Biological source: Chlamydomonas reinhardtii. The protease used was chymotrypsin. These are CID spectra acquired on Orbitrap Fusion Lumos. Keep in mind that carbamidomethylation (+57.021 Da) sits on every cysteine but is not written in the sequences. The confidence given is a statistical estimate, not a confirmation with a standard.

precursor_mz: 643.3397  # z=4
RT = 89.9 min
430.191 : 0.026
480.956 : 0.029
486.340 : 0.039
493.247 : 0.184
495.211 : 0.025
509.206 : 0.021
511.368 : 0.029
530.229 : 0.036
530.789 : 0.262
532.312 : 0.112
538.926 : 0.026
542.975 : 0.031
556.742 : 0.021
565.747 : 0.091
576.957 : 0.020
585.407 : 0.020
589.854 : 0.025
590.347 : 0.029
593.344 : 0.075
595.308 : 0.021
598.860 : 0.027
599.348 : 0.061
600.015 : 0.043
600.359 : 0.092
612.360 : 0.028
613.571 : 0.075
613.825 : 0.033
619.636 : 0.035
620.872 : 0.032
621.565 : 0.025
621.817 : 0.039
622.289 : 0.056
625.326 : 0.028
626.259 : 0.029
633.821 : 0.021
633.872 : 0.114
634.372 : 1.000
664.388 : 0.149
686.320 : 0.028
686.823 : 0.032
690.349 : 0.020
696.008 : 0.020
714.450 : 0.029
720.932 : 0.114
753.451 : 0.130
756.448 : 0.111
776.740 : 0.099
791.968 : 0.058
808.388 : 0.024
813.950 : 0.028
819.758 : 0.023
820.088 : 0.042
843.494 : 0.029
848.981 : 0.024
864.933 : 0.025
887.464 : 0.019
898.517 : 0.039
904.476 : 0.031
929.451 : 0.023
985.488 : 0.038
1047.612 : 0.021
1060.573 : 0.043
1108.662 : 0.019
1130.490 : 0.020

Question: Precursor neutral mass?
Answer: M = (m/z − 1.00728) × 4 = 2569.330 Da.

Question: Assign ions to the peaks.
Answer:
| m/z | ion |
|---|---|
| 486.340 | y4+ |
| 585.407 | y5+ +V |
| 714.450 | y6+ +E |
| 843.494 | y7+ +E |
| 600.359 | y10++ +SRI |
| 664.388 | y11++ +Q |
| 720.932 | y12++ +L |
| 480.956 | y12+++ |
| 756.448 | y13++ +A |
| 791.968 | y14++ +A |
| 776.740 | y20+++ |
| 819.758 | y21+++ +E |
| 430.191 | b7++ |
| 530.229 | b9++ +EA |
| 1130.490 | b10+ +A |
| 565.747 | b10++ |
| 622.289 | b11++ +L |
| 686.320 | b12++ +Q |
| 538.926 | b14+++ +SR |
| 619.636 | b16+++ +IE |
| 556.742 | b10-H2O++ |
| 686.823 | b12++ 13C |
| 820.088 | y21+++ 13C |

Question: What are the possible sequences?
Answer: IECRGQDEAALQSRIEEVVRVL (99%)

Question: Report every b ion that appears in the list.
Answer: b7, b9, b10, b11, b12, b14 and b16.

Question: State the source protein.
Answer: D-lactate dehydrogenase (cytochrome) (CHLRE_06g288700v5, A8J2E9), residues 452 to 473 (not unique: other genes encoding it, 1).

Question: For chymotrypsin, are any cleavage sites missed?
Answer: missed=1; after L11.

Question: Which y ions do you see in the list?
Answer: y4, y5, y6, y7, y10, y11, y12, y13, y14, y20 and y21.